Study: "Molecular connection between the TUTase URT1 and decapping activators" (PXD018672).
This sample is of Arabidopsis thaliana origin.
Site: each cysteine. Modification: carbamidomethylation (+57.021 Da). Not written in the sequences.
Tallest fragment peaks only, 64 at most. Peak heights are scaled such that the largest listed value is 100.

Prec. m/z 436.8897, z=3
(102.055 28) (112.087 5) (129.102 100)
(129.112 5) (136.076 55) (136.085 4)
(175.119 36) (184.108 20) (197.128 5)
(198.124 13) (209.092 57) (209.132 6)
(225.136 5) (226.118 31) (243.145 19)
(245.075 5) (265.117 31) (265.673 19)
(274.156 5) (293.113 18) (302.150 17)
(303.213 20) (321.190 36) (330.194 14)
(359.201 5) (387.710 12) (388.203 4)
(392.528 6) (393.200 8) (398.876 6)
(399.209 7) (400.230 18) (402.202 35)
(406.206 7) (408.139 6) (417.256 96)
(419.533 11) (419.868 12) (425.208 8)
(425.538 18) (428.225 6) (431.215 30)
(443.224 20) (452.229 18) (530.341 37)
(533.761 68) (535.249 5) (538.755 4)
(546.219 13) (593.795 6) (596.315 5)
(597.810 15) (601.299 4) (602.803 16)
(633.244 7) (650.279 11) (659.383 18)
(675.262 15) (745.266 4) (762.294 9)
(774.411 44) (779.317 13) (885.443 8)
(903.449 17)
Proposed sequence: K(gg)YEDEINKR - 99%
Chemical formula: C55H89N17O20; Monoisotopic mass: 1307.6470 Da; Bond coverage: 8 of 8
Ion assignments: y1 = 175.12, y2 = 303.21, y3 = 417.26, y3^2 = 209.13, y4 = 530.34, y4^2 = 265.67, y5 = 659.38, y5^2 = 330.19, y6 = 774.41, y6^2 = 387.71, y7 = 903.45, y7^2 = 452.23, y8^2 = 533.76, b2 = 406.21, b3 = 535.25, b4 = 650.28, b5 = 779.32, y3-NH3 = 400.23, y5-H2O^2 = 321.19, y7-H2O = 885.44, y7-H2O^2 = 443.22, b2-H2O = 388.20, b4-NH3 = 633.24, b5-NH3 = 762.29, precursor-NH3^3 = 431.22, NK internal = 243.15, ED internal = 245.08, YE-CO internal = 265.12, YE internal = 293.11, YED internal = 408.14, imm E = 102.06, imm R-NH3 = 112.09, imm R = 129.11, imm Y = 136.08